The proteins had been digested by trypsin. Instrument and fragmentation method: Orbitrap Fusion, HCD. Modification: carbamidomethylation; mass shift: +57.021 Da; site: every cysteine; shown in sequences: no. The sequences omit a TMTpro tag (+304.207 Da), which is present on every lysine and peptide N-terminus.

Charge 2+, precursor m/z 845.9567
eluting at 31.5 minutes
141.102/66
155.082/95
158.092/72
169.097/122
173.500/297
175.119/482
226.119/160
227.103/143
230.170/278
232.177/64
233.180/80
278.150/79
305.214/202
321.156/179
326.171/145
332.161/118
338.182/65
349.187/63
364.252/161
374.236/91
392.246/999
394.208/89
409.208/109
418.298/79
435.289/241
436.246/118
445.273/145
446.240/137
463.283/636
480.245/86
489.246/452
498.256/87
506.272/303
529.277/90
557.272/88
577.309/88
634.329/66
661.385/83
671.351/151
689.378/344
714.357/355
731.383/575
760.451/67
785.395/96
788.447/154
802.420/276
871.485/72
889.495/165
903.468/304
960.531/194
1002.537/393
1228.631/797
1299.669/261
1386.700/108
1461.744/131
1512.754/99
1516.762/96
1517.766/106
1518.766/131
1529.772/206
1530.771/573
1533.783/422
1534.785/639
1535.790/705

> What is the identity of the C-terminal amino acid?
Arginine [R].

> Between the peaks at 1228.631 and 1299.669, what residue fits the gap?
Measured gap 71.038 versus residue mass 71.037: a match to alanine (A).

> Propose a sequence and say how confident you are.
SAPEVTAPGAPAYR (0.99)

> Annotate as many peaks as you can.
392.246	b1
1228.631	y12
463.283	b2
731.383	y7
175.119	y1
489.246	y4-NH3
1002.537	y10
714.357	y7-NH3
689.378	b4
903.468	y9
506.272	y4
802.420	y8
1299.669	y13
435.289	a2
305.214	intact tag
960.531	b7
321.156	y2-NH3
889.495	b6
364.252	a1
226.119	int(APG)
788.447	b5
326.171	int(PEV)
445.273	b2-H2O
227.103	int(PE)
169.097	int(AP)
332.161	int(PAY)
785.395	y8-NH3
155.082	int(PG)
394.208	int(PGAPA)
557.272	int(PGAPAY)
577.309	y5
498.256	int(PEVTA)
661.385	a4
158.092	y1-NH3
871.485	b6-H2O
760.451	a5
634.329	y6
141.102	int(AP-CO)
338.182	y2

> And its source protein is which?
Unconventional myosin-Va (Myo5a, A0A8I5ZJ51), residues 1233 to 1246.